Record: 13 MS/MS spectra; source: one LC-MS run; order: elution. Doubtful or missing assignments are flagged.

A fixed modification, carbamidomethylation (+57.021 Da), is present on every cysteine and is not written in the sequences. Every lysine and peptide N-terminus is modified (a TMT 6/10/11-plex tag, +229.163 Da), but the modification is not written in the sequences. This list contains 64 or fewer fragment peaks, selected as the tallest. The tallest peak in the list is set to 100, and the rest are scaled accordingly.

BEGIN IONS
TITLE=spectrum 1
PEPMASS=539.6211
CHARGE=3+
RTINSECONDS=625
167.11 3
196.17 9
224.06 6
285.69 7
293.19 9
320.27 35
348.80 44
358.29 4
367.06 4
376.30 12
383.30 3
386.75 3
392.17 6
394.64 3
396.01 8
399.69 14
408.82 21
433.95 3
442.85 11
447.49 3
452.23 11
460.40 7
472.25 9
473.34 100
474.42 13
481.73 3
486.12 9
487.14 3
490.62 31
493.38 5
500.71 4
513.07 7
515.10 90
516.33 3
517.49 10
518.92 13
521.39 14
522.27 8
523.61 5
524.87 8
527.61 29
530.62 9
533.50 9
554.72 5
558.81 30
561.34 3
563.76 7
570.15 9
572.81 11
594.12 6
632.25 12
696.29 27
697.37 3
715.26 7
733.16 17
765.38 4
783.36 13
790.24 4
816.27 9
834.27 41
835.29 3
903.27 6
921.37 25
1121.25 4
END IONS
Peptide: ASEDTTSGS(-18.01)PPK (0.80) or ASEDTTS(-18.01)GSPPK (0.05)
Positional isomers that this scan does not fully resolve.
Identified fragments, taking the likeliest candidate: y3 2+ = 285.69; y4 2+ = 320.27; y5 2+ = 348.80; y1-H2O = 358.29; y1 = 376.30; y6-H2O 2+ = 383.30; y6 2+ = 392.17; b6-H2O 2+ = 408.82; y7 2+ = 442.85; b7-H2O 2+ = 452.23; y2 = 473.34; y2 isotope = 474.42; y8 2+ = 493.38; b9-H2O 2+ = 515.10; b10-H2O 2+ = 563.76; y3 = 570.15; b10 2+ = 572.81; b4 = 632.25; y5 = 696.29; y5 isotope = 697.37; b5-H2O = 715.26; b5 = 733.16; y6-H2O = 765.38; y6 = 783.36; b6-H2O = 816.27; b6 = 834.27; b6 isotope = 835.29; b7-H2O = 903.27; b7 = 921.37

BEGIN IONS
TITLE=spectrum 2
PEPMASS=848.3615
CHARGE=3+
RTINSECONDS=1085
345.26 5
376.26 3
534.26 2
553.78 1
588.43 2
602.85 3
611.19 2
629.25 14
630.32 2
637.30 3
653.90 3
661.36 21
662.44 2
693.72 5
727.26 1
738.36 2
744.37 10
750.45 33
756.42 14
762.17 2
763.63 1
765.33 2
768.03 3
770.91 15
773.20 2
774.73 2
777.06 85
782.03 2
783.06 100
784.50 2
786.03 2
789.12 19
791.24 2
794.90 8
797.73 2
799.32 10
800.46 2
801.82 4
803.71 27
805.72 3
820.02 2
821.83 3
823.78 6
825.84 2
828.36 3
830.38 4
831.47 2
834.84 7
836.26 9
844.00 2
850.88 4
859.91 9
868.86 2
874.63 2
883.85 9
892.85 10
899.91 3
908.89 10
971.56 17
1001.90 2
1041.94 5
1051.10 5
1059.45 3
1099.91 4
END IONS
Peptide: DGSGT(+79.97)PSRHS(+79.97)LSGSS(+79.97)PGMK (0.55) or DGS(+79.97)GTPSRHS(+79.97)LSGSS(+79.97)PGMK (0.20) or DGSGTPS(+79.97)RHS(+79.97)LSGSS(+79.97)PGMK (0.05)
Positional isomers that this scan does not fully resolve.
Identified fragments, taking the likeliest candidate: b1 = 345.26; y1 = 376.26; b9 2+ = 602.85; b5-H3PO4 = 629.25; b5-H3PO4 isotope = 630.32; b10-H3PO4 2+ = 637.30; y4 = 661.36; y4 isotope = 662.44; b11-H3PO4 2+ = 693.72; y12-H3PO4 2+ = 768.03; y5 = 828.36; y14-H3PO4 2+ = 859.91; b15-H3PO4 2+ = 892.85; y14 2+ = 908.89; y18-H3PO4 2+ = 1051.10; y8 = 1059.45; y18 2+ = 1099.91

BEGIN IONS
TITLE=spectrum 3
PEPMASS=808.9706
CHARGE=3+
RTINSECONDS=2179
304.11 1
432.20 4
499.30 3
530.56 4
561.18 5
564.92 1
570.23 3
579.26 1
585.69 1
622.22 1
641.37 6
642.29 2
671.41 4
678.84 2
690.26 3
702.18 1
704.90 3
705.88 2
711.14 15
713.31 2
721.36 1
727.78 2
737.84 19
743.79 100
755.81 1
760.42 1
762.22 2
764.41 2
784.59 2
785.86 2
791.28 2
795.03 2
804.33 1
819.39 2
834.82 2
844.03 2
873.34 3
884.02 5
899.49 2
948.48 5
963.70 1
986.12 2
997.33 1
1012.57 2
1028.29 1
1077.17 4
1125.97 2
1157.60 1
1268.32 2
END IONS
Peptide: GLVAAYS(+79.97)GES(+79.97)DS(+79.97)EEEQER (0.98)
Identified fragments: y3 = 432.20; b3 = 499.30; y4 = 561.18; b5 = 641.37; b5 isotope = 642.29; b11-H3PO4 2+ = 671.41; y11-H3PO4 2+ = 678.84; y5 = 690.26; b11-H2O 2+ = 711.14; y12-H3PO4 2+ = 762.22; b7-H3PO4 = 873.34; b15-H3PO4 2+ = 948.48; b16-H3PO4 2+ = 1012.57; b17-H3PO4 2+ = 1077.17; b17 2+ = 1125.97; y9 = 1268.32

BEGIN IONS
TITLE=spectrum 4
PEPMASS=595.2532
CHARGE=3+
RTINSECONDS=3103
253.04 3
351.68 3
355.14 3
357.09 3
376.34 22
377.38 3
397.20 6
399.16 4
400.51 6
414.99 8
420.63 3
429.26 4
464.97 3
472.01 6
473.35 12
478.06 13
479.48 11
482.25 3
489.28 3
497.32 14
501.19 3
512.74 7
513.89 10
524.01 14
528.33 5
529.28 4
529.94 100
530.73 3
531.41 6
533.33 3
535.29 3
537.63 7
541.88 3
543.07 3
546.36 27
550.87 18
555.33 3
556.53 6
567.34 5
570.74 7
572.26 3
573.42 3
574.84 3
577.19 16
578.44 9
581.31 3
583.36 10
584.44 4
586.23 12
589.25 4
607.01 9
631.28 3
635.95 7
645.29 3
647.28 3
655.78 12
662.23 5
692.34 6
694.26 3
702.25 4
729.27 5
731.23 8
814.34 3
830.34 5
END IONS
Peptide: S(+79.97)PPAS(+79.97)PES(+79.97)WK (0.85)
Identified fragments: y1 = 376.34; y1 isotope = 377.38; b1 = 397.20; y5 2+ = 478.06; b7-H3PO4 2+ = 479.48; y3-H3PO4 = 631.28; b9-H3PO4 2+ = 655.78; b4 = 662.23; y3 = 729.27

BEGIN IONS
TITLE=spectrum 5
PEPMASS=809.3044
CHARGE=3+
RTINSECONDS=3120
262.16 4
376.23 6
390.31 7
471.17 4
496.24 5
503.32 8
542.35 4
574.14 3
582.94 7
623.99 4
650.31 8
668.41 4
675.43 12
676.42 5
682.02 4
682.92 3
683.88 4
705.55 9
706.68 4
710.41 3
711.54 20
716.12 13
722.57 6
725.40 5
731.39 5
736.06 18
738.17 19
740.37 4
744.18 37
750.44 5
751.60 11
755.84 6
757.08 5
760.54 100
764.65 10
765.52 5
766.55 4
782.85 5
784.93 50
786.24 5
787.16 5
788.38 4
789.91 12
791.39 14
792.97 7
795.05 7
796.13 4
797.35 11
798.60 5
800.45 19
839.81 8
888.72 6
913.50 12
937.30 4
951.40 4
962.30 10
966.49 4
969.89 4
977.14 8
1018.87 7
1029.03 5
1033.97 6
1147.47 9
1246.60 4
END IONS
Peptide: INS(+79.97)S(+79.97)GESGDES(+79.97)DEFLQSR (0.70) or INS(+79.97)SGES(+79.97)GDES(+79.97)DEFLQSR (0.05)
Positional isomers that this scan does not fully resolve.
Identified fragments, taking the likeliest candidate: y2 = 262.16; y4 = 503.32; y5 = 650.31; y11 2+ = 682.02; y12 2+ = 725.40; b5-H3PO4 = 750.44; y13 2+ = 789.91; b4 = 791.39; b13-H3PO4 2+ = 839.81; b14-H3PO4 2+ = 913.50; b14 2+ = 962.30; b7-H3PO4 = 966.49; b15-H3PO4 2+ = 969.89; b15 2+ = 1018.87

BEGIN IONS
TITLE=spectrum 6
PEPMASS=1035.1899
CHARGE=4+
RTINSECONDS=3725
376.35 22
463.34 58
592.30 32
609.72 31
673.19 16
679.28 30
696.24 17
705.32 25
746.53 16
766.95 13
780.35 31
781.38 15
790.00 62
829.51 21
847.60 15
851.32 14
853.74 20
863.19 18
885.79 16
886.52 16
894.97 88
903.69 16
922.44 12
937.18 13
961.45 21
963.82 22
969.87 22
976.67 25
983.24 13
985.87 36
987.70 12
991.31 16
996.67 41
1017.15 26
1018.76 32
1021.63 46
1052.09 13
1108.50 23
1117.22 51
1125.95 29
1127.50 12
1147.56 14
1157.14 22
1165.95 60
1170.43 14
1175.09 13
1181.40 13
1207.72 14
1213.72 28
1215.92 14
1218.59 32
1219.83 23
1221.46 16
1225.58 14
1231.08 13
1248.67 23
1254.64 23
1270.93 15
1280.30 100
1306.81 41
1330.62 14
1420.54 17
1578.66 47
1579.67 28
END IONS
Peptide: SNDSTEQNLSDGTPMPDS(+79.97)YPTT(+79.97)PSSTDAATSESK via the M+1 peak (0.30) or SNDSTEQNLSDGTPMPDSY(+79.97)PTT(+79.97)PSSTDAATSESK via the M+1 peak (0.10) or SNDSTEQNLSDGTPMPDS(+79.97)YPTTPS(+79.97)STDAATSESK via the M+1 peak (0.10) or SNDSTEQNLSDGTPMPDS(+79.97)YPTTPSS(+79.97)TDAATSESK via the M+1 peak (0.05)
Positional isomers that this scan does not fully resolve.
Identified fragments, taking the likeliest candidate: y1 = 376.35; y2 = 463.34; y3 = 592.30; b9 2+ = 609.72; y4 = 679.28; y12 2+ = 705.32; y5 = 780.35; y5 isotope = 781.38; b13 2+ = 790.00; y6 = 851.32; y15 2+ = 894.97; y7 = 922.44; y16 2+ = 976.67; b7 = 991.31; y18-H2O 2+ = 1108.50; y18 2+ or y19-H3PO4 2+ = 1117.22; b19-H3PO4 2+ = 1125.95; y19 2+ = 1165.95; b19 2+ = 1175.09; b9 = 1218.59; y10 = 1225.58; y21-H3PO4 2+ = 1231.08; y21-H2O 2+ = 1270.93; y21 2+ = 1280.30; y22 2+ = 1330.62; b11 = 1420.54; b13 = 1578.66; b13 isotope = 1579.67

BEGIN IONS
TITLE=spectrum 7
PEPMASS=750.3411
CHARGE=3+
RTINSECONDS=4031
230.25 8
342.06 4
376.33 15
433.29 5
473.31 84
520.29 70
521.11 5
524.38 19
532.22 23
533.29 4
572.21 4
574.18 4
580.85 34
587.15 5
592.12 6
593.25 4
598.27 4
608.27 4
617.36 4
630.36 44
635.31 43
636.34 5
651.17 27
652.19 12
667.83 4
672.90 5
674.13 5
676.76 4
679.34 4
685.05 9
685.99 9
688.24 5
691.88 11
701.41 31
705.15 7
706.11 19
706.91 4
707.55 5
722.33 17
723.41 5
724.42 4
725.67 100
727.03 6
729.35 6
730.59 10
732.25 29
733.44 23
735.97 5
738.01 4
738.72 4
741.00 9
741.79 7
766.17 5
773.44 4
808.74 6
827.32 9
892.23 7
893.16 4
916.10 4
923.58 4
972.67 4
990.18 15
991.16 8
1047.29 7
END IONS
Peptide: AYNQPEDLVYS(+79.97)QPEMR (0.90)
Identified fragments: b7 2+ = 524.38; y4 = 532.22; y4 isotope = 533.29; b8 2+ = 580.85; b9 2+ = 630.36; b4-H2O = 688.24; b4 = 706.11; y6-H3PO4 = 729.35; y6 = 827.32; y7-H3PO4 = 892.23; y7-H3PO4 isotope = 893.16; b14-H3PO4 2+ = 923.58; y7 = 990.18; y7 isotope = 991.16; b7 = 1047.29

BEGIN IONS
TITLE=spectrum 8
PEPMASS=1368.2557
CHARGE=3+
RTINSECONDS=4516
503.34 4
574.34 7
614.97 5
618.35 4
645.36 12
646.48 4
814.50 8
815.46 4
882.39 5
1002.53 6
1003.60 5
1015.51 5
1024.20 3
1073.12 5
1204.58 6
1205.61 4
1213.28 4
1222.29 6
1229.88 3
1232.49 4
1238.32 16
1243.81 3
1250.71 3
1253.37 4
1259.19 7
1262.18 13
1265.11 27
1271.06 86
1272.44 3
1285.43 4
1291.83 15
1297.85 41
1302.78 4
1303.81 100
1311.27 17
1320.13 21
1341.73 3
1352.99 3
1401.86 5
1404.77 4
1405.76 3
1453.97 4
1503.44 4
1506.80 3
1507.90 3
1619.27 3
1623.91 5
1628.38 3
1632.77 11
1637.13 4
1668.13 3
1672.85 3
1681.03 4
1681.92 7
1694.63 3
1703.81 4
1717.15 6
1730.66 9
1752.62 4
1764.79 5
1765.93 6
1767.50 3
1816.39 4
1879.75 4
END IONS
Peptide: SSVAAPEKS(+79.97)S(+79.97)SNDS(+79.97)VDEET(+79.97)AESDTSPVLEK (0.15) or SSVAAPEKSS(+79.97)S(+79.97)NDS(+79.97)VDEET(+79.97)AESDTSPVLEK (0.15) or SSVAAPEKS(+79.97)S(+79.97)S(+79.97)NDS(+79.97)VDEETAESDTSPVLEK (0.15) or SSVAAPEKS(+79.97)SS(+79.97)NDS(+79.97)VDEET(+79.97)AESDTSPVLEK (0.10)
Positional isomers that this scan does not fully resolve.
Identified fragments, taking the likeliest candidate: b3 = 503.34; b4 = 574.34; b8 2+ = 614.97; y3 = 618.35; b5 = 645.36; b5 isotope = 646.48; y5 = 814.50; y5 isotope = 815.46; b12 2+ = 882.39; y7 = 1002.53; b15-H3PO4 2+ = 1024.20; b15 2+ = 1073.12; y9 = 1204.58; y9 isotope = 1205.61; y20-H2O 2+ = 1262.18; y20 2+ = 1271.06; b9-H3PO4 = 1297.85; y11 = 1404.77; y11 isotope = 1405.76; b27-H3PO4 2+ = 1694.63

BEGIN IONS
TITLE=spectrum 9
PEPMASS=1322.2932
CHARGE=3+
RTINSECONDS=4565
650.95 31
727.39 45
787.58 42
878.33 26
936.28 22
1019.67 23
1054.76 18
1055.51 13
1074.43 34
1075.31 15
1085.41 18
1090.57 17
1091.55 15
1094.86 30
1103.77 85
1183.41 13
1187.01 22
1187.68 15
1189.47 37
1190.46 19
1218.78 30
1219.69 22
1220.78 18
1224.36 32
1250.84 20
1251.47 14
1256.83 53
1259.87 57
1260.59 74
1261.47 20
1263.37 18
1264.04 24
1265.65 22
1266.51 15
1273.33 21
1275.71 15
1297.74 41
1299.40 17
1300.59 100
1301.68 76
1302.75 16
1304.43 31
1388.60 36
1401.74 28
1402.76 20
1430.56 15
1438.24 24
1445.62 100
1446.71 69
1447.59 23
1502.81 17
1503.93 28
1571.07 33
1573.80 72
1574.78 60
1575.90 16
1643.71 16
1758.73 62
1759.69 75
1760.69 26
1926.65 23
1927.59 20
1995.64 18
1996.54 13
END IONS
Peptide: VEEAS(+79.97)PPAVQQPTDPAS(+79.97)PTVATTPEPVGSDAGDK via the M+1 peak (0.95)
Identified fragments: y11 2+ = 650.95; b5-H3PO4 = 727.39; y14 2+ = 787.58; y7 = 878.33; y17 2+ = 936.28; y18 2+ = 1019.67; y20-H3PO4 2+ or y19 2+ = 1054.76; y9 = 1074.43; y9 isotope = 1075.31; b8 = 1090.57; y20 2+ = 1103.77; b20-H2O 2+ = 1187.01; b9 = 1189.47; b9 isotope = 1190.46; y23 2+ = 1259.87; y11 = 1300.59; y11 isotope = 1301.68; y25 2+ or y26-H3PO4 2+ = 1388.60; y12 = 1401.74; y12 isotope = 1402.76; b11 or b25 2+ = 1445.62; y13 = 1502.81; y14 = 1573.80; y14 isotope = 1574.78; b13 = 1643.71; b14 = 1758.73; b14 isotope = 1759.69

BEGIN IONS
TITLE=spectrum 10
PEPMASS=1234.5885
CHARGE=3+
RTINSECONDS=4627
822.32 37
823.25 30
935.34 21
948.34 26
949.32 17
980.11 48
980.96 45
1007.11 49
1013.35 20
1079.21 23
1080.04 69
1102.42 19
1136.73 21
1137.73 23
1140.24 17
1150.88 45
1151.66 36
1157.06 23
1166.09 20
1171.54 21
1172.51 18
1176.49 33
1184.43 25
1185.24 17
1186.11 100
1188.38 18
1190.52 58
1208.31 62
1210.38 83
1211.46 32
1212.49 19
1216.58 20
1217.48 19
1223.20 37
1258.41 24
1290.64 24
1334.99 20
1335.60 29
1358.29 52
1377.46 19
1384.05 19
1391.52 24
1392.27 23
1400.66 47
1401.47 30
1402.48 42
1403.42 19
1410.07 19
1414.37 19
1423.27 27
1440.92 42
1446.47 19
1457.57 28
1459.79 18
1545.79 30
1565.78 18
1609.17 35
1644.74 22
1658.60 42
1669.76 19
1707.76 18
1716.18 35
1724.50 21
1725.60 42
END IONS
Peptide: SASSES(+79.97)EAENLEAQ(+0.98)PQSTVRPEEIPPIPENR (0.20) or SASS(+79.97)ESEAENLEAQPQSTVRPEEIPPIPENR via the M+1 peak (0.15) or SASSES(+79.97)EAENLEAQPQSTVRPEEIPPIPENR via the M+1 peak (0.15) or SAS(+79.97)SESEAENLEAQPQSTVRPEEIPPIPENR via the M+1 peak (0.10)
Identified fragments, taking the likeliest candidate: y7 = 822.32; y8 = 935.34; y17 2+ = 980.11; b18 2+ = 1079.21; y19 2+ = 1080.04; y22 2+ = 1258.41; y11 = 1290.64; y24 2+ = 1358.29; b23 2+ = 1384.05; b24 2+ = 1440.92; y13 = 1545.79; b29-H3PO4 2+ = 1658.60; b29 2+ = 1707.76

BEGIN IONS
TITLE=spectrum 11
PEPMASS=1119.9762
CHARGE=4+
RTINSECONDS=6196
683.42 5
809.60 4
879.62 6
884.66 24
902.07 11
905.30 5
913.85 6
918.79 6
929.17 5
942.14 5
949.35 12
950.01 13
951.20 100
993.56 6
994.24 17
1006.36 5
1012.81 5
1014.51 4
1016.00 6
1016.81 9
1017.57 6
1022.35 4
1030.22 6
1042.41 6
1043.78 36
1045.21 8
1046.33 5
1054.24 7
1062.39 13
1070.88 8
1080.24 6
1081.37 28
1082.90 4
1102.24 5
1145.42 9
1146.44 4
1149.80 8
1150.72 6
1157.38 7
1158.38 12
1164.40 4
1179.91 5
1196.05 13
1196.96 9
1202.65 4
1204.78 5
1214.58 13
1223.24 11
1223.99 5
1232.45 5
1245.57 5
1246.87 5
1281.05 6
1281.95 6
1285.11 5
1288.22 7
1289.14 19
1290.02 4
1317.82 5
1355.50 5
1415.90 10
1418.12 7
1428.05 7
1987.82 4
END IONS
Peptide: LGLGIDEDDPTADDTSAAVTEEMPPLEGDDDTS(+79.97)RM(+15.99)EEVD via the M+1 peak (0.65) or LGLGIDEDDPTADDTSAAVTEEMPPLEGDDDT(+79.97)SRM(+15.99)EEVD via the M+1 peak (0.25)
Positional isomers that this scan does not fully resolve.
Identified fragments, taking the likeliest candidate: b5 = 683.42; y16-H3PO4 2+ = 902.07; y16 2+ = 951.20; b18 2+ = 994.24; y17 2+ = 1016.81; b8 = 1042.41; b19 2+ = 1043.78; y8 = 1062.39; y18 2+ = 1081.37; y19 2+ = 1145.42; b21-H2O 2+ = 1149.80; b21 2+ = 1158.38; y20 2+ = 1196.05; b22 2+ = 1223.24; y21 2+ = 1245.57; y22 2+ = 1281.05; b11 = 1355.50

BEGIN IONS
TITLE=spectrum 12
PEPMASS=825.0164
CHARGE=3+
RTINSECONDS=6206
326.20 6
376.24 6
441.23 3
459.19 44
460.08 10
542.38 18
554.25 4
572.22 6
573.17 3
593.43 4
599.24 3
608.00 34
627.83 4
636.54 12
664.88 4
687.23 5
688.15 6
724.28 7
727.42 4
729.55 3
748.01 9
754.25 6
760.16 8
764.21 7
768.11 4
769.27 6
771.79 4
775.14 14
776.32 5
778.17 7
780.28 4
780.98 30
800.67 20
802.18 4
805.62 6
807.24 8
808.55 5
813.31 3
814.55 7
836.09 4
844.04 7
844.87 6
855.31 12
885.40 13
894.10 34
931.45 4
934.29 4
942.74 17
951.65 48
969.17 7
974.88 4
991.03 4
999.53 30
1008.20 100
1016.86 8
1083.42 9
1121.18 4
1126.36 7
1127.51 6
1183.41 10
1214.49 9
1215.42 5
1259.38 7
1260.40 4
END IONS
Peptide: FSEMMNNMGGDEDVDLPEVD (0.90)
Identified fragments: y4-H2O = 441.23; y4 = 459.19; y4 isotope = 460.08; b7 2+ = 542.38; y5-H2O = 554.25; y5 = 572.22; b8 2+ = 608.00; b10 2+ = 664.88; y6 = 687.23; b4 = 724.28; b5 = 855.31; b14 2+ = 894.10; b15-H2O 2+ or b15-NH3 2+ = 942.74; b15 2+ = 951.65; b16 2+ = 1008.20; b7 = 1083.42; b8 = 1214.49; b8 isotope = 1215.42; y12 = 1259.38; y12 isotope = 1260.40

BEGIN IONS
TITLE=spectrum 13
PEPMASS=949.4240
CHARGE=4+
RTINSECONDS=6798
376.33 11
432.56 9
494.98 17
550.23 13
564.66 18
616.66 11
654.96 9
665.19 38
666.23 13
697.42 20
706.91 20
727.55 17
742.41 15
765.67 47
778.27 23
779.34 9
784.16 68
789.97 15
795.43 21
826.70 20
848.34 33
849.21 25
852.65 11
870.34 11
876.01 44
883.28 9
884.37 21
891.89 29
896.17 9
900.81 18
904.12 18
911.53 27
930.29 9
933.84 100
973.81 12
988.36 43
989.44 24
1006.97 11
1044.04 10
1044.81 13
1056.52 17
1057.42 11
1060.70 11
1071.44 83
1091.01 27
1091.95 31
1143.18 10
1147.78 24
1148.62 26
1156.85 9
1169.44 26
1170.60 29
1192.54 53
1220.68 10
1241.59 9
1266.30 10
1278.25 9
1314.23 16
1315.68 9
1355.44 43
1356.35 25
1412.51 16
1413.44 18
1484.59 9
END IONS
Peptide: LTPRPS(+79.97)PS(+79.97)PMIESTPMSIAGDAT(+79.97)PLLDEMDR (0.75) or LT(+79.97)PRPSPS(+79.97)PMIESTPMSIAGDAT(+79.97)PLLDEMDR (0.10)
Positional isomers that this scan does not fully resolve.
Identified fragments, taking the likeliest candidate: y4 = 550.23; y5 = 665.19; y5 isotope = 666.23; b4 = 697.42; y12 2+ = 706.91; b10 2+ = 727.55; y13 2+ = 742.41; y6 = 778.27; y6 isotope = 779.34; b11 2+ = 784.16; b12 2+ = 848.34; b13 2+ = 891.89; y8 = 988.36; y8 isotope = 989.44; y18 2+ = 1006.97; b16 2+ = 1056.52; y9-H3PO4 = 1071.44; b17-H2O 2+ = 1091.01; b19-H3PO4 2+ = 1143.18; y9 = 1169.44; b19 2+ = 1192.54; b20 2+ = 1220.68; b21 2+ = 1278.25; y11 = 1355.44; y11 isotope = 1356.35; y12 = 1412.51

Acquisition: The sample was sourced from Homo sapiens. The sample: strain: HEK293T; material: cells; extract: phosphopeptide enrichment (Fe-NTA); fraction: 3. The proteins had been digested by trypsin. Instrument = Orbitrap Fusion Lumos; fragmentation = CID. Low-resolution MS/MS; allow 0.5 m/z on fragment masses.